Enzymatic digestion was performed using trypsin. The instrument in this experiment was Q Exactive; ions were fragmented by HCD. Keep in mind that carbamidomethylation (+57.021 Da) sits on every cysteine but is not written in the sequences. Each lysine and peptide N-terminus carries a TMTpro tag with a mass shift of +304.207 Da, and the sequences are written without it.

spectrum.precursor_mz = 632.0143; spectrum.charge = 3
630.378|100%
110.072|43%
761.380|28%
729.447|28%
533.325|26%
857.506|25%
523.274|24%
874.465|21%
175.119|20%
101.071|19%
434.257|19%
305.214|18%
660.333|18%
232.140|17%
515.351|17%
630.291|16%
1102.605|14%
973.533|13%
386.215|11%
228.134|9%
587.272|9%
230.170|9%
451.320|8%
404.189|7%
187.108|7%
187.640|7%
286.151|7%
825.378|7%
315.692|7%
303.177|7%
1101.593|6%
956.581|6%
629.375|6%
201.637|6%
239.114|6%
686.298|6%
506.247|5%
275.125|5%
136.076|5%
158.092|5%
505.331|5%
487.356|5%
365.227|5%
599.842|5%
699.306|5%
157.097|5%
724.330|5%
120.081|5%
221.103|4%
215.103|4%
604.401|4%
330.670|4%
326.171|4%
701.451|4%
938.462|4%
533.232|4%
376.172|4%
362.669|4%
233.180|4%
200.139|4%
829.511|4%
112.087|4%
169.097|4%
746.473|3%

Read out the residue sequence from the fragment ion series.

The precursor ion at m/z 632.0143 carries charge 3+, so its neutral mass is 1893.021 Da.

Series: y; read from: C-terminus; start: water plus a proton (19.018):
y1 175.119: +156.101 = R
y2 303.177: +128.058 = Q
y4 587.272: +284.095 = a gap, perhaps H + M(+15.99)
y5 724.330: +137.058 = H
y6 825.378: +101.048 = T
y7 938.462: +113.084 = L/I
Mass difference, last y ion to MH+: 955.57 = a gap, left open

b ions, from the N-terminus, starting at a proton (1.007):
b2 515.351: +514.344 = a gap, perhaps L/I + P, after taking off the terminal +304.21
b3 630.378: +115.027 = D
b4 729.447: +99.069 = V
b5 857.506: +128.059 = Q
b6 956.581: +99.075 = V

So far the sequence reads (514.344 Da)DVQVLTH(284.095 Da)QR, with masses in place of the unread parts. L = Leu or Ile.

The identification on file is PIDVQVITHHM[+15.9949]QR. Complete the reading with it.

[+304.2071]-PI accounts for the 514.344 gap (calc. 514.344).
HM[+15.9949] accounts for the 284.095 gap (calc. 284.094).
The peptide's calculated mass is 1893.022 Da.

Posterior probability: 0.99
Peak assignments: y1 = 175.119; y2 = 303.177; y4 = 587.272; y5 = 724.330; y5^2+ = 362.669; y6 = 825.378; y7 = 938.462; b2 = 515.351; b3 = 630.378; b4 = 729.447; b5 = 857.506; b6 = 956.581; y1-NH3 = 158.092; y2-NH3 = 286.151; y3-CH4SO = 386.215; y4-CH4SO = 523.274; y5-CH4SO = 660.333; y5-CH4SO^2+ = 330.670; y6-CH4SO = 761.380; y6-H2O^2+ = 404.189; y7-CH4SO = 874.465; y8-CH4SO = 973.533; y9-CH4SO = 1101.593; a2 = 487.356; a4 = 701.451; a5 = 829.511; internal DV-CO = 187.108; internal VQ-CO = 200.139; internal DV = 215.103; internal TH-H2O = 221.103; internal VQ = 228.134; internal TH = 239.114; internal HH = 275.125; internal THH = 376.172; Q immonium = 101.071; H immonium = 110.072; R-NH3 immonium = 112.087; whole tag = 305.214